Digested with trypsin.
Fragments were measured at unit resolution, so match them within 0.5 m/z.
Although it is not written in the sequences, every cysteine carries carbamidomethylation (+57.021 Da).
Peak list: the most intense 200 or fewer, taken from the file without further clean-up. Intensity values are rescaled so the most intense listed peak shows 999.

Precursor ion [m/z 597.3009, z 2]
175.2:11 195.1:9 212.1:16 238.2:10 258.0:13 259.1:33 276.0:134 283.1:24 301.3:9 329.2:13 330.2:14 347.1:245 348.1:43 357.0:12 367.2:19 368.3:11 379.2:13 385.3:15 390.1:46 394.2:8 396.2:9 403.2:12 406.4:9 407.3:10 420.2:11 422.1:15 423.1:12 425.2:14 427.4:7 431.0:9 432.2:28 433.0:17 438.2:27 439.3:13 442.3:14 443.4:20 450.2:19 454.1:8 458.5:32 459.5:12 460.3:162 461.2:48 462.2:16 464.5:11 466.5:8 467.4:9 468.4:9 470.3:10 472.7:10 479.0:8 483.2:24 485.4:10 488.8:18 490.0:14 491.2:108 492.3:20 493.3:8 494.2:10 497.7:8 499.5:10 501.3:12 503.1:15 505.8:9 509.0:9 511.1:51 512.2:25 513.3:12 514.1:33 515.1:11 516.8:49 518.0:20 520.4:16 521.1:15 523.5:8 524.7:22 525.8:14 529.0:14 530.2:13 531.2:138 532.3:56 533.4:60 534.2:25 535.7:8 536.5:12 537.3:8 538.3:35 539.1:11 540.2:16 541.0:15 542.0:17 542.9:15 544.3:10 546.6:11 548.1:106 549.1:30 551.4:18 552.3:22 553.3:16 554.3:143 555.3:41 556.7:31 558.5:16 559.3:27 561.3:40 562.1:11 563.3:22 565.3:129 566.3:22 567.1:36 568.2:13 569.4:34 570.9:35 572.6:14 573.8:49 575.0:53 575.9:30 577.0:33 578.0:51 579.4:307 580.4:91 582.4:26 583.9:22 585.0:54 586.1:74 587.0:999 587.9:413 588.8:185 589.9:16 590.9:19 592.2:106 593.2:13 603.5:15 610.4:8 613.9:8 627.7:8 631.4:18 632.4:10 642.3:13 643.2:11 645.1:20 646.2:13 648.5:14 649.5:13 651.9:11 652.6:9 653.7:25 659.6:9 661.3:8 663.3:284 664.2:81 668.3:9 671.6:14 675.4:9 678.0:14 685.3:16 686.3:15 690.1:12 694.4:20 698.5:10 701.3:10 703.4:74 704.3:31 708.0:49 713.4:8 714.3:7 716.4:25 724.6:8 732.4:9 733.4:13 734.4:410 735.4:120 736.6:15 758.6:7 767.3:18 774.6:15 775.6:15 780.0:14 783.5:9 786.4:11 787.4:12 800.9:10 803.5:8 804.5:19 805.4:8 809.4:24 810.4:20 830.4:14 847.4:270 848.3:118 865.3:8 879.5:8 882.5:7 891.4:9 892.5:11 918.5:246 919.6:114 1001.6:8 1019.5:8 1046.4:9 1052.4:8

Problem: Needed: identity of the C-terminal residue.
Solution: Arginine (R).

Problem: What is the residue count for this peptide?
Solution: A total of 11 residues.

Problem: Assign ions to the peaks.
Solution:
mz,ion
390.1,y3
491.2,y4
592.2,y5
663.3,y6
734.4,y7
847.4,y8
918.5,y9
276.0,b2
347.1,b3
460.3,b4
531.2,b5
703.4,b7
716.4,y7-H2O
514.1,b5-NH3
432.2,a4
461.2,b4 M+1
492.3,y4 M+1
515.1,b5-NH3 M+1
532.3,b5 M+1
593.2,y5 M+1
664.2,y6 M+1
704.3,b7 M+1
735.4,y7 M+1
848.3,y8 M+1
919.6,y9 M+1

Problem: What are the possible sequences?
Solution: M[+15.9949]QALAATTNTR [0.99]

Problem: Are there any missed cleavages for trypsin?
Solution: None present.

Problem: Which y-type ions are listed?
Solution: y3, y4, y5, y6, y7, y8 and y9.